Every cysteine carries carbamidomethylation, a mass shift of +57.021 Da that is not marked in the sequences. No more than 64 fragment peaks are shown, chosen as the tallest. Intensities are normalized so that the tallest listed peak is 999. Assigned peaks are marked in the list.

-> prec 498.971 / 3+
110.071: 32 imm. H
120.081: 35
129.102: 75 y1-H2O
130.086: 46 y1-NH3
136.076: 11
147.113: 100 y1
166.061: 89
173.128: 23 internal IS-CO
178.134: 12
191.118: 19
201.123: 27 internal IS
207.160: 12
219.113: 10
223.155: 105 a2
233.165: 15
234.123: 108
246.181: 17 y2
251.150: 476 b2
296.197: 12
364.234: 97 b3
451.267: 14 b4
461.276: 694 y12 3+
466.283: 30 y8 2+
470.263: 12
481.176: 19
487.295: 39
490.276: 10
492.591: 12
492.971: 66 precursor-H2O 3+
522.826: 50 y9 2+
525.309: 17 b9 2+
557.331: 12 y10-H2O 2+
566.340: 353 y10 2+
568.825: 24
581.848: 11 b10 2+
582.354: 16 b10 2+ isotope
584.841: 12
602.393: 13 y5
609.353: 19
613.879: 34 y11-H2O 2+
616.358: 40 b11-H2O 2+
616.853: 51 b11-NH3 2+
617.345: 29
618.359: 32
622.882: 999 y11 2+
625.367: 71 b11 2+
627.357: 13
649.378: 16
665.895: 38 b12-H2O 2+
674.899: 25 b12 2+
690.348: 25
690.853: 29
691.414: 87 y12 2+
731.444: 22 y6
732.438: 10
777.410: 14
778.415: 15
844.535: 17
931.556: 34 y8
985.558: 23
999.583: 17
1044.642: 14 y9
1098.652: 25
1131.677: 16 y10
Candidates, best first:
#1 LHISLSLERLSVK - 99%
Modifications: none
Formula: C67H119N19O19
Monoisotopic mass: 1493.8930 Da
Intensity explained: 83%
Cleavages seen: 11 of 12
Precursor neutral mass: 1493.891 Da
Residues the ladder does not order: S6-L7

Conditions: The sample: run type: standard. The fragmentation method was HCD. Material: synthetic peptides.